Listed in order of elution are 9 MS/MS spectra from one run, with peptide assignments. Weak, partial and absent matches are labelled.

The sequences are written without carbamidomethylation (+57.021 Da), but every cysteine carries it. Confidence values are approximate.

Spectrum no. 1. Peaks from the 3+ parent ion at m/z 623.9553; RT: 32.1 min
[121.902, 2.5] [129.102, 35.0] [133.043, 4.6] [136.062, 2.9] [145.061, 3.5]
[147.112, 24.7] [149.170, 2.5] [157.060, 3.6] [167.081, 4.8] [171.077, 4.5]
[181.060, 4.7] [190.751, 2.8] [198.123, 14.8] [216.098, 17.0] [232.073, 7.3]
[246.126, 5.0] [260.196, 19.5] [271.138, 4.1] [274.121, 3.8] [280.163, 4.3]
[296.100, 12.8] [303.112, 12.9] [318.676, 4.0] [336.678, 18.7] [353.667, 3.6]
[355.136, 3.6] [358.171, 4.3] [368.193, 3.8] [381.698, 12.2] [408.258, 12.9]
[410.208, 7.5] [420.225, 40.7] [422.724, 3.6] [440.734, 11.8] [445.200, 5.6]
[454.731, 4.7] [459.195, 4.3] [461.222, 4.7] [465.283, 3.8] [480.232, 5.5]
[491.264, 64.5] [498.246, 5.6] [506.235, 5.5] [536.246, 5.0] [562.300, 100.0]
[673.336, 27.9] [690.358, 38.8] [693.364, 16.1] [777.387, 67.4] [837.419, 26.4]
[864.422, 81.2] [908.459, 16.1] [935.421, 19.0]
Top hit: KS(ph)PLGGGGGSGASSQAACLK
Posterior probability: 99%
Order not fixed by the main ion series: K1-S2, P3-L4, G5-A12
Peak assignments:
| m/z | ion |
|---|---|
| 147.112 | y1 |
| 260.196 | y2 |
| 420.225 | y3 |
| 491.264 | y4 |
| 562.300 | y5 |
| 690.358 | y6 |
| 777.387 | y7 |
| 864.422 | y8 |
| 296.100 | b2 |
| 506.235 | b4 |
| 129.102 | y1-H2O |
| 673.336 | y6-NH3 |
| 198.123 | b2-H3PO4 |
| 408.258 | b4-H3PO4 |
| 465.283 | b5-H3PO4 |
| 318.676 | b8-H3PO4^2 |
| 693.364 | b9-H3PO4 |
| 837.419 | b11-H3PO4 |
| 459.195 | b11-H2O^2 |
| 908.459 | b12-H3PO4 |
| 454.731 | b12-H3PO4^2 |
| 498.246 | b13-H3PO4^2 |
| 935.421 | precursor^2 |
| 145.061 | internal GS |
| 216.098 | internal SQ |
| 232.073 | internal AC |
| 246.126 | internal CL-CO |
| 271.138 | internal QAA |
| 274.121 | internal CL |
| 303.112 | internal AAC |
| 358.171 | internal SQAA |
| 133.043 | imm(C(cam)) |

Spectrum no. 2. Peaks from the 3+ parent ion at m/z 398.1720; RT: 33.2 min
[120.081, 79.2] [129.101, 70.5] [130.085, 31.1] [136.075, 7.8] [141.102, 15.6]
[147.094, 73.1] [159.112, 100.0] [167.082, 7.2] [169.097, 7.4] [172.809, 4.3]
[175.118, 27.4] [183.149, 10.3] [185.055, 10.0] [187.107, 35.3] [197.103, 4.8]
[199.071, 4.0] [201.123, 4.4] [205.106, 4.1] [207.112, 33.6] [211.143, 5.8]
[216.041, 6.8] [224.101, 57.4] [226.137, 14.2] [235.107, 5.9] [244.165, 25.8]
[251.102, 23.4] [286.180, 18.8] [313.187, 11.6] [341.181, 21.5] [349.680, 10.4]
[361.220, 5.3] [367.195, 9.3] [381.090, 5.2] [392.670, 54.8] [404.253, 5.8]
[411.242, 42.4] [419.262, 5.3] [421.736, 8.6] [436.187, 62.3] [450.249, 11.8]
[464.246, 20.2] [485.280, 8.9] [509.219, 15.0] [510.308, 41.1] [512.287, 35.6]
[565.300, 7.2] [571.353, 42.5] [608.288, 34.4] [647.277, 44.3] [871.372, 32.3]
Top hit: SSFSHY(ph)SGLK
Posterior probability: 98%
Order not fixed by the main ion series: S1-F3, G8-K10
Peak assignments:
| m/z | ion |
|---|---|
| 159.112 | y3^2 |
| 404.253 | y4 |
| 647.277 | y5 |
| 392.670 | y6^2 |
| 871.372 | y7 |
| 436.187 | y7^2 |
| 129.101 | y1-H2O |
| 130.085 | y1-NH3 |
| 120.081 | imm(F) |
| 136.075 | imm(Y) |
| 216.041 | imm(Y(ph)) |

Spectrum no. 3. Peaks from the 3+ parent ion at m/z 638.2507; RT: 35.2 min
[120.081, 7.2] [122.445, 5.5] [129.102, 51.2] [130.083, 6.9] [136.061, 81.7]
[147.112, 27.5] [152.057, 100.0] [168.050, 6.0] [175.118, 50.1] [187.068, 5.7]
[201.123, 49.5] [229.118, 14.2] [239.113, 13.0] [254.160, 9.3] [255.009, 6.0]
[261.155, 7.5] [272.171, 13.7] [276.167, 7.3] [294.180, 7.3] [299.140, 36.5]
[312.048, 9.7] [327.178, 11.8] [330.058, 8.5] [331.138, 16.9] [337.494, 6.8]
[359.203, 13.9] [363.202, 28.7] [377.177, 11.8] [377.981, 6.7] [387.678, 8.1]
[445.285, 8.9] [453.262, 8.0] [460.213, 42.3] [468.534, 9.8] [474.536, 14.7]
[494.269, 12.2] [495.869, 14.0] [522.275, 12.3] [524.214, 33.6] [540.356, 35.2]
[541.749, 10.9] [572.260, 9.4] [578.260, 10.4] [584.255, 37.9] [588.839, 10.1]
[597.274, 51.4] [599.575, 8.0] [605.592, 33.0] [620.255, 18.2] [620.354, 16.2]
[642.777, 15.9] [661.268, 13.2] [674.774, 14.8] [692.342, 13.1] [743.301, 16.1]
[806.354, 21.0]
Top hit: DLTHSDSES(ph)SLHM(ox)SDR
Posterior probability: 35%
Also possible: DLTHS(ph)DSESSLHM(ox)SDR (prob. 25%); DLTHSDSESS(ph)LHM(ox)SDR (prob. 20%); DLTHSDS(ph)ESSLHM(ox)SDR (prob. 15%)
Peak assignments (best match):
| m/z | ion |
|---|---|
| 175.118 | y1 |
| 377.177 | y3 |
| 524.214 | y4 |
| 661.268 | y5 |
| 331.138 | y5^2 |
| 387.678 | y6^2 |
| 229.118 | b2 |
| 460.213 | y4-CH4SO |
| 597.274 | y5-CH4SO |
| 299.140 | y5-CH4SO^2 |
| 674.774 | y12-H3PO4^2 |
| 743.301 | y13-H3PO4^2 |
| 201.123 | a2 |
| 605.592 | precursor-H3PO4^3 |

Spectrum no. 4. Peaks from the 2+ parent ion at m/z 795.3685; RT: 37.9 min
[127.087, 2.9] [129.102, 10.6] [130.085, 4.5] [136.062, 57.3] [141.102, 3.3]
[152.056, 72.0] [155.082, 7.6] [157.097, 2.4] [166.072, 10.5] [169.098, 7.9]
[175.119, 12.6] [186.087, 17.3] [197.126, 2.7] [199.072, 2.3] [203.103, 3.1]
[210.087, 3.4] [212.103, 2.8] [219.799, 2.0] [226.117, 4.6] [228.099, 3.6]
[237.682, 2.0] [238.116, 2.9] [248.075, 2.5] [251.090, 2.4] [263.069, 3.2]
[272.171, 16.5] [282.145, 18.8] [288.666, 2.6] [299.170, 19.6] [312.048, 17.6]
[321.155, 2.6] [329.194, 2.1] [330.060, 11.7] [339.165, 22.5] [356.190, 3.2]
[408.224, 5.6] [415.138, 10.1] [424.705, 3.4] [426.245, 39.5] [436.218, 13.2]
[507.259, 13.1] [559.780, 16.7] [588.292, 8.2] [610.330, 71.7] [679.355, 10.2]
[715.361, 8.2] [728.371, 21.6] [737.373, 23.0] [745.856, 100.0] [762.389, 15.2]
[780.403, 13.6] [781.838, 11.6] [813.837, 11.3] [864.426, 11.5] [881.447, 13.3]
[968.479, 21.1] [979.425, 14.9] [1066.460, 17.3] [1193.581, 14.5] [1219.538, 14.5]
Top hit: QGLGPASTTS(ph)PSPGPR
Posterior probability: 98%
Order not fixed by the main ion series: Q1-G2, P5-A6, T8-S10, P11-S12
Peak assignments:
| m/z | ion |
|---|---|
| 175.119 | y1 |
| 272.171 | y2 |
| 329.194 | y3 |
| 426.245 | y4 |
| 610.330 | y6 |
| 979.425 | y9 |
| 1066.460 | y10 |
| 186.087 | b2 |
| 299.170 | b3 |
| 356.190 | b4 |
| 679.355 | y7-H3PO4 |
| 780.403 | y8-H3PO4 |
| 881.447 | y9-H3PO4 |
| 968.479 | y10-H3PO4 |
| 1193.581 | y13-H3PO4 |
| 282.145 | b3-NH3 |
| 339.165 | b4-NH3 |
| 436.218 | b5-NH3 |
| 507.259 | b6-NH3 |
| 127.087 | internal GP-CO |
| 141.102 | internal PA-CO |
| 155.082 | internal GP |
| 169.098 | internal PA |
| 203.103 | internal TT |
| 226.117 | internal GPA |

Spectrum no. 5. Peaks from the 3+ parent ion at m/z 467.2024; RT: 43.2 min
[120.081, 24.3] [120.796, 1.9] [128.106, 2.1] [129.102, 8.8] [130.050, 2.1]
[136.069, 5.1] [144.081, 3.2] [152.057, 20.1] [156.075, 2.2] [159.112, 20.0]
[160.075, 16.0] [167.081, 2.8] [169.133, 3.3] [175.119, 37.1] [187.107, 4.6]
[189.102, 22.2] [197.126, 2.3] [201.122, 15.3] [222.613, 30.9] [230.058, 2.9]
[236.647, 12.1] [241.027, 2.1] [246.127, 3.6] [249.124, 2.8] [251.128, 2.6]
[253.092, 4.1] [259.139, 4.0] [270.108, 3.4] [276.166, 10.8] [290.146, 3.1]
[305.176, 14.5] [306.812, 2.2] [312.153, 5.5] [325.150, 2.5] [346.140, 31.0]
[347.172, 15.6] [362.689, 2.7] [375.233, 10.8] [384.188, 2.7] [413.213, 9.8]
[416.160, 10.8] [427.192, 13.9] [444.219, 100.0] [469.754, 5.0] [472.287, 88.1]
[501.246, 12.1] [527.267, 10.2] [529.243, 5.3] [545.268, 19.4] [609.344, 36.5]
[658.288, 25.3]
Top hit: SVS(ph)CIEVTPGDR
Posterior probability: 90%
Also possible: S(ph)VSCIEVTPGDR (prob. 5%)
Order not fixed by the main ion series: S1-V2, S3-V7, P9-G10
Peak assignments (best match):
| m/z | ion |
|---|---|
| 175.119 | y1 |
| 290.146 | y2 |
| 444.219 | y4 |
| 222.613 | y4^2 |
| 545.268 | y5 |
| 187.107 | b2 |
| 427.192 | y4-NH3 |
| 416.160 | b4-H3PO4 |
| 529.243 | b5-H3PO4 |
| 658.288 | b6-H3PO4 |
| 159.112 | a2 |
| 201.122 | internal VT |
| 270.108 | internal PGD |

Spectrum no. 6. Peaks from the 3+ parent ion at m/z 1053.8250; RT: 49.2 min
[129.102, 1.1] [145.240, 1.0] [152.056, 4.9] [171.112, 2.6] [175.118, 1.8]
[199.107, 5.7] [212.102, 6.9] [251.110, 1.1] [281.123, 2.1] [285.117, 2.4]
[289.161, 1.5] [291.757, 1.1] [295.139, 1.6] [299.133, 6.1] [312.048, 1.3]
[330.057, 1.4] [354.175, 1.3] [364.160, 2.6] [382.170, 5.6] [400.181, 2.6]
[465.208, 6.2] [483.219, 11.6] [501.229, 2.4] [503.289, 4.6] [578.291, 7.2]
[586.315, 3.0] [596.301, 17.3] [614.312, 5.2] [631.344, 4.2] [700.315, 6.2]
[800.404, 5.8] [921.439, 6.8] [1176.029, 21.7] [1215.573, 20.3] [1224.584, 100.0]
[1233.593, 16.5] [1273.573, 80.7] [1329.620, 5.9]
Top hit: TPNSTLPPAGRPS(ph)EEPEPDYEAIQTLNR
Posterior probability: 55%
Also possible: TPNSTLPPAGRPSEEPEPDY(ph)EAIQTLNR (prob. 25%); TPNSTLPPAGRPSEEPEPDYEAIQT(ph)LNR (prob. 5%)
Peak assignments (best match):
| m/z | ion |
|---|---|
| 175.118 | y1 |
| 289.161 | y2 |
| 503.289 | y4 |
| 631.344 | y5 |
| 1273.573 | y22^2 |
| 199.107 | b2 |
| 400.181 | b4 |
| 501.229 | b5 |
| 614.312 | b6 |
| 1224.584 | y22-H3PO4^2 |
| 295.139 | b3-H2O |
| 382.170 | b4-H2O |
| 483.219 | b5-H2O |
| 596.301 | b6-H2O |
| 586.315 | b12-H2O^2 |
| 171.112 | a2 |
| 212.102 | internal PN |
| 281.123 | internal PNS-H2O |
| 299.133 | internal PNS |

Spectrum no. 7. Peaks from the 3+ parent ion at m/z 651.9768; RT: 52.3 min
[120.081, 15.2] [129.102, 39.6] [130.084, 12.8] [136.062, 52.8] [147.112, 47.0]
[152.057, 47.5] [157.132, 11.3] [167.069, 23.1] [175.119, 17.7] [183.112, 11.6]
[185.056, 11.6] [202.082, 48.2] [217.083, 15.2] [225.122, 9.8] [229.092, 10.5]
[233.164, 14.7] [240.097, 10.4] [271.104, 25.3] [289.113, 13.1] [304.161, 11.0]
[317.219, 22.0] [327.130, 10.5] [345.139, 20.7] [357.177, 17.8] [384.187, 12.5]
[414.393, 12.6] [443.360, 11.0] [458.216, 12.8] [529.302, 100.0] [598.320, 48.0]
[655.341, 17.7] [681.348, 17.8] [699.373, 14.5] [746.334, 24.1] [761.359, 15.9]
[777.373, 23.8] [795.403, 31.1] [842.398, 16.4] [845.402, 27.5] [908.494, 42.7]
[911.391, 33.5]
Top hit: SNSLSEQLAINTS(ph)PDAVK
Posterior probability: 98%
Order not fixed by the main ion series: S1-N2, L4-Q7, L8-I10, N11-S13, P14-D15, A16-V17
Peak assignments:
| m/z | ion |
|---|---|
| 147.112 | y1 |
| 317.219 | y3 |
| 529.302 | y5 |
| 911.391 | y8 |
| 202.082 | b2 |
| 289.113 | b3 |
| 746.334 | b7 |
| 129.102 | y1-H2O |
| 130.084 | y1-NH3 |
| 598.320 | y6-H3PO4 |
| 699.373 | y7-H3PO4 |
| 185.056 | b2-NH3 |
| 271.104 | b3-H2O |
| 384.187 | b4-H2O |
| 842.398 | b8-NH3 |
| 217.083 | internal SE |
| 327.130 | internal SEQ-H2O |
| 345.139 | internal SEQ |

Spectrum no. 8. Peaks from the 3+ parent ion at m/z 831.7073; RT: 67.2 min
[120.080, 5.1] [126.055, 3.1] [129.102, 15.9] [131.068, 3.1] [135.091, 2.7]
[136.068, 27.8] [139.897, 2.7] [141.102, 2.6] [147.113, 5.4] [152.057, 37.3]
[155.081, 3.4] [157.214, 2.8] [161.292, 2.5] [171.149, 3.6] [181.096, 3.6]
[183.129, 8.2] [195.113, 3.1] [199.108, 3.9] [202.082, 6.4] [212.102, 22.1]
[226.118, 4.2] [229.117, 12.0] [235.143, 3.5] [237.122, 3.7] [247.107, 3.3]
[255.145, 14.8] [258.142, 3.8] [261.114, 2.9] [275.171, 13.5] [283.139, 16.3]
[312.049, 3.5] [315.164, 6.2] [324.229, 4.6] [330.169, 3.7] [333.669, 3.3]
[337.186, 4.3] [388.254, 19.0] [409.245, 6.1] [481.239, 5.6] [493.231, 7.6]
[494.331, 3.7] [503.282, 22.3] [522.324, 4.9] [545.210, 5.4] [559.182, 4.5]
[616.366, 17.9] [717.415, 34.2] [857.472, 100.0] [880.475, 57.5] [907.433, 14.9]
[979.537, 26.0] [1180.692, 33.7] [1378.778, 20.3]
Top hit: NSITDS(ph)QMDDVEVVYTIDIQK
Posterior probability: 65%
Also possible: NSIT(ph)DSQMDDVEVVYTIDIQK (prob. 30%)
Peak assignments (best match):
| m/z | ion |
|---|---|
| 147.113 | y1 |
| 275.171 | y2 |
| 388.254 | y3 |
| 503.282 | y4 |
| 616.366 | y5 |
| 717.415 | y6 |
| 880.475 | y7 |
| 979.537 | y8 |
| 202.082 | b2 |
| 315.164 | b3 |
| 129.102 | y1-H2O |
| 258.142 | y2-NH3 |
| 493.231 | internal YTID |

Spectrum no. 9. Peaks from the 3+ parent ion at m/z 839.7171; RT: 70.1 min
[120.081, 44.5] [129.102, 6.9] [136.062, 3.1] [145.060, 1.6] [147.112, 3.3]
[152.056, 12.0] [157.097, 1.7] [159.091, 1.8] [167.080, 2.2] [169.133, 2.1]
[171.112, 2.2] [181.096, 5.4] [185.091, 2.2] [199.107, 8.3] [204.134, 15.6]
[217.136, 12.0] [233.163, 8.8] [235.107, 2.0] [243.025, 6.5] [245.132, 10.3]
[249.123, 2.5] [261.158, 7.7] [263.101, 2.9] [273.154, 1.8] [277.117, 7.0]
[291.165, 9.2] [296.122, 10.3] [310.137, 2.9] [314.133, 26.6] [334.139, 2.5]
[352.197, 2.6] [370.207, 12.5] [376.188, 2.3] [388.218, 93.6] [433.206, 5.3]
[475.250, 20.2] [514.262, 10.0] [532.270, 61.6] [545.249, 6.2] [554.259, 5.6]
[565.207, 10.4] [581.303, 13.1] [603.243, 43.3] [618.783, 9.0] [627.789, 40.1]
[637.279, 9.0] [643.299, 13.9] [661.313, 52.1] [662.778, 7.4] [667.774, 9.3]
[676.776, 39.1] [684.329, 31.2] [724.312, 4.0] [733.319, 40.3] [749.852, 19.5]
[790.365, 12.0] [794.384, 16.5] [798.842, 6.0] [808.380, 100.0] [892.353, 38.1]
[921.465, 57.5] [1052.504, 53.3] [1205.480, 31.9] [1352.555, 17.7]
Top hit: SGS(ph)PRPTEPTDFLMLFEGSPSGK
Posterior probability: 90%
Also possible: S(ph)GSPRPTEPTDFLMLFEGSPSGK (prob. 5%)
Order not fixed by the main ion series: S1-G2, S3-R5, P6-E8, P9-D11
Peak assignments (best match):
| m/z | ion |
|---|---|
| 147.112 | y1 |
| 204.134 | y2 |
| 291.165 | y3 |
| 388.218 | y4 |
| 475.250 | y5 |
| 532.270 | y6 |
| 661.313 | y7 |
| 808.380 | y8 |
| 921.465 | y9 |
| 1052.504 | y10 |
| 145.060 | b2 |
| 565.207 | b5 |
| 892.353 | b8 |
| 1205.480 | b11 |
| 603.243 | b11^2 |
| 1352.555 | b12 |
| 676.776 | b12^2 |
| 733.319 | b13^2 |
| 798.842 | b14^2 |
| 129.102 | y1-H2O |
| 273.154 | y3-H2O |
| 370.207 | y4-H2O |
| 514.262 | y6-H2O |
| 643.299 | y7-H2O |
| 790.365 | y8-H2O |
| 794.384 | b8-H3PO4 |
| 554.259 | b11-H3PO4^2 |
| 627.789 | b12-H3PO4^2 |
| 667.774 | b12-H2O^2 |
| 684.329 | b13-H3PO4^2 |
| 724.312 | b13-H2O^2 |
| 749.852 | b14-H3PO4^2 |
| 157.097 | internal SP-CO |
| 167.080 | internal SP-H2O |
| 171.112 | internal PT-CO |
| 181.096 | internal PT-H2O |
| 185.091 | internal SP |
| 199.107 | internal PT |
| 217.136 | internal LM-CO |
| 233.163 | internal FL-CO |
| 235.107 | internal DF-CO |
| 245.132 | internal LM |
| 249.123 | internal FE-CO |
| 261.158 | internal FL |
| 263.101 | internal DF |
| 277.117 | internal FE |
| 296.122 | internal PTD-H2O |
| 314.133 | internal PTD |
| 334.139 | internal FEG |
| 376.188 | internal DFL |
| 581.303 | internal PRPTE |
| 120.081 | imm(F) |

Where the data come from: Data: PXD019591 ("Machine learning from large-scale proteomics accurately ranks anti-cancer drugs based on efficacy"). This one is from Homo sapiens. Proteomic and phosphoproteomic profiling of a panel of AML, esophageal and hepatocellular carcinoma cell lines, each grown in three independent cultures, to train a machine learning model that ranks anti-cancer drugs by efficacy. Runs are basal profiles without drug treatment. Experimental condition: material: cancer cell line. The protease here was trypsin. MS instrument: Q Exactive Plus.